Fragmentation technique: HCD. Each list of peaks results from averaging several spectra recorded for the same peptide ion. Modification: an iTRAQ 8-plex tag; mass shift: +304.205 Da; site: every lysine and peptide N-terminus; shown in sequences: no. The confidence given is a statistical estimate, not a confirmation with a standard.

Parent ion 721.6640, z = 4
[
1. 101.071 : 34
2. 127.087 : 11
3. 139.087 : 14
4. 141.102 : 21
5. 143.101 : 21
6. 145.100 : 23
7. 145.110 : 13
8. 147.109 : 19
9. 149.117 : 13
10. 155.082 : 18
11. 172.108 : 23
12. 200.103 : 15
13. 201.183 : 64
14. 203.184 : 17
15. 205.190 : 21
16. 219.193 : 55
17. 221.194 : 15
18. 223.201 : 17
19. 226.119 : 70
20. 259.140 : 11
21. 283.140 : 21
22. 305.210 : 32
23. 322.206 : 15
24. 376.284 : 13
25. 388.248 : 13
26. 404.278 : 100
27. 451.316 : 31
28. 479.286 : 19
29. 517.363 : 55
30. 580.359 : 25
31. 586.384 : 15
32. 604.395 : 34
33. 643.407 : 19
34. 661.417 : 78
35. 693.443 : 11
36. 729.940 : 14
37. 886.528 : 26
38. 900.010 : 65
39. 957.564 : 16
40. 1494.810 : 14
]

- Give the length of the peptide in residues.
  It has 19 residues.

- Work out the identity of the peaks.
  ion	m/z
y1 +K	451.316
y2 +E	580.359
y3 +I	693.443
y7 2+	729.940
y11 2+	900.010
b1 +V	404.278
b2 +L	517.363
b3 +S	604.395
b4 +G	661.417
b6 +PQ	886.528
b7 +A	957.564
b3-H2O	586.384
b4-H2O	643.407
a1	376.284
int(GP-CO)	127.087
int(GP)	155.082
int(QA-CO)	172.108
int(QA)	200.103
int(PQ)	226.119
int(GPQ)	283.140
Imm-Q	101.071
cleaved tag	305.210

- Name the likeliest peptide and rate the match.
  VLSGPQAQPAGDKGEFIEK - high

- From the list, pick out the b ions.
  b1, b2, b3, b4, b6 and b7.

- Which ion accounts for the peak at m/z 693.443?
  It is y3 at m/z 693.443: the last 3 residues (IEK), charge 1+.

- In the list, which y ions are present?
  y1, y2, y3, y7 and y11.